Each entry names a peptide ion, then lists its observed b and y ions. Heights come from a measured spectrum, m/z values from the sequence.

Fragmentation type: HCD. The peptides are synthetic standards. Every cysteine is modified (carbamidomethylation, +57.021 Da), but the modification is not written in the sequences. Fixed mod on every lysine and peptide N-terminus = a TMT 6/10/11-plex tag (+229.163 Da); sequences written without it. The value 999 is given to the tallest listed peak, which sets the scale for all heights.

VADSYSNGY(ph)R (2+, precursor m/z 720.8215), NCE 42
175.1190 949 y1
329.2386 749 b1
400.2757 300 b2
418.1486 60 y2
475.1701 989 y3
515.3027 999 b3
589.2130 90 y4
602.3347 559 b4
676.2451 150 y5
765.3980 260 b5
852.4301 180 b6
926.3404 679 y7
966.4730 80 b7
1041.3673 70 y8
1112.4044 170 y9

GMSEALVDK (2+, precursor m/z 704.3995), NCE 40
287.1917 360 b1
376.2757 999 y1
418.2321 260 b2
491.3027 270 y2
505.2642 220 b3
590.3711 210 y3
634.3068 629 b4
703.4551 120 y4
705.3439 679 b5
774.4922 100 y5
818.4280 440 b6
903.5349 30 y6
917.4964 120 b7
990.5669 60 y7
1032.5233 180 b8

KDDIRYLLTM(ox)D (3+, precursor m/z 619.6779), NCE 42
134.0448 70 y1
281.0802 110 y2
294.2177 70 b1²⁺
351.7312 450 b2²⁺
382.1279 30 y3
409.2446 999 b3²⁺
465.7867 170 b4²⁺
543.8372 160 b5²⁺
587.4281 50 b1
625.3689 130 b6²⁺
681.9109 220 b7²⁺
738.4529 100 b8²⁺
817.4820 300 b3

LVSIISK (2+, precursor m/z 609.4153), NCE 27
343.2543 932 b1
376.2757 244 y1
442.3227 843 b2
463.3078 588 y2
529.3547 266 b3
576.3918 710 y3
642.4388 433 b4
689.4759 333 y4
755.5228 433 b5
776.5079 999 y5
842.5549 211 b6
875.5764 777 y6

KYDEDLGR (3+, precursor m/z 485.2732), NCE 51
175.1190 999 y1
232.1404 180 y2
294.2177 70 b1²⁺
345.2245 969 y3
433.2628 370 b3²⁺
460.2514 100 y4
497.7841 50 b4²⁺
555.2976 50 b5²⁺
589.2940 170 y5
704.3210 40 y6
867.3843 30 y7

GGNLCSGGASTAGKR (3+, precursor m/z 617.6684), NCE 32
175.1190 579 y1
287.1917 160 b1
330.7213 200 y4²⁺
381.2452 200 y5²⁺
424.7612 160 y6²⁺
458.2561 330 b3
488.7905 210 y8²⁺
560.8173 430 y10²⁺
571.3401 599 b4
589.3983 150 y3
640.8326 290 y11²⁺
697.3746 280 y12²⁺
731.3708 569 b5
754.3961 150 y13²⁺
782.9068 320 y14²⁺
818.4028 150 b6
838.9432 999 b14²⁺
932.4457 310 b8
976.5737 140 y8
1003.4828 300 b9
1033.5952 210 y9
1120.6272 220 y10

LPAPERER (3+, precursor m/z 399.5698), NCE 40
175.1190 719 y1
230.6350 60 y3²⁺
304.1616 80 y2
343.2543 999 b1
343.6826 140 y5²⁺
379.2012 50 y6²⁺
427.7276 250 y7²⁺
440.3070 70 b2
447.2740 10 b6²⁺
460.2627 20 y3
511.3441 140 b3
589.3052 20 y4
686.3580 80 y5
737.4395 10 b5
757.3951 40 y6
854.4479 50 y7

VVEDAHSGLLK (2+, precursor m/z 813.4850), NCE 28
329.2386 569 b1
376.2757 579 y1
428.3070 310 b2
442.2818 20 y6²⁺
489.3598 260 y2
512.7667 40 b8²⁺
557.3496 260 b3
569.3087 100 b9²⁺
602.4438 60 y3
625.8508 40 b10²⁺
649.3693 210 y10²⁺
659.4653 320 y4
672.3766 999 b4
743.4137 340 b5
746.4974 539 y5
880.4726 320 b6
883.5563 370 y6
954.5934 739 y7
967.5046 170 b7
1024.5261 80 b8
1069.6204 180 y8
1137.6101 170 b9
1198.6630 180 y9
1250.6942 230 b10
1297.7313 290 y10